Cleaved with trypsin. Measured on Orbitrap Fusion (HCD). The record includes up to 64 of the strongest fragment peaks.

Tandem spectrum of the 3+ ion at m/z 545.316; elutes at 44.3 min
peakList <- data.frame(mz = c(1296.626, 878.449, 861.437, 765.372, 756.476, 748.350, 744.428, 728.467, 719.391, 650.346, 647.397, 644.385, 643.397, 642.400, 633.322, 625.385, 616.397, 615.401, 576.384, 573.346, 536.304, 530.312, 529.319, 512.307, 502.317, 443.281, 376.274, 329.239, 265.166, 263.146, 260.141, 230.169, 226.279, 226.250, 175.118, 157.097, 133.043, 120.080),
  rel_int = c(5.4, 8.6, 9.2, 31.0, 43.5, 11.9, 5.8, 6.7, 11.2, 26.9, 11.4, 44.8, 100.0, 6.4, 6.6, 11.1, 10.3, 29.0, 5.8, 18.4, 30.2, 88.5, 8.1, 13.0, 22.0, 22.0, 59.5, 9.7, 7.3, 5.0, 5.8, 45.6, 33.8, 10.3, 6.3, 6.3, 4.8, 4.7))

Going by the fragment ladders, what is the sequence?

From precursor m/z 545.316 and charge 3+, the neutral mass comes to 1632.926 Da.

y ions read from the C-terminal end; the starting point is water plus a proton (19.018):
y1 376.274: +357.256 = K(+229.16)
y2 536.304: +160.030 = C(+57.02)
y3 650.346: +114.042 = N
y4 765.372: +115.026 = D
y5 878.449: +113.077 = L/I
Gap from the last y ion to MH+: 755.48 = a gap that this step does not resolve

b-ion series, N-terminus onward, starting at 1.007 (a proton):
b1 329.239: +328.232 = V with the terminal +229.16
b2 443.281: +114.042 = N
b3 530.312: +87.031 = S
b4 643.397: +113.085 = L/I
b5 756.476: +113.079 = L/I

Result: [TMT6plex]-VNSIIIDNC[Carbamidomethyl]K[TMT6plex], 1632.927 Da (calculated). Note that the steps do not separate L from I.

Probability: 99%
Annotated peaks:
133.043	immonium C(cam)
230.169	intact tag
260.141	y2-NH3++
329.239	b1
376.274	y1
443.281	b2
502.317	a3
512.307	b3-H2O
530.312	b3
536.304	y2
615.401	a4
625.385	b4-H2O
633.322	y3-NH3
643.397	b4
650.346	y3
748.350	y4-NH3
756.476	b5
765.372	y4
861.437	y5-NH3
878.449	y5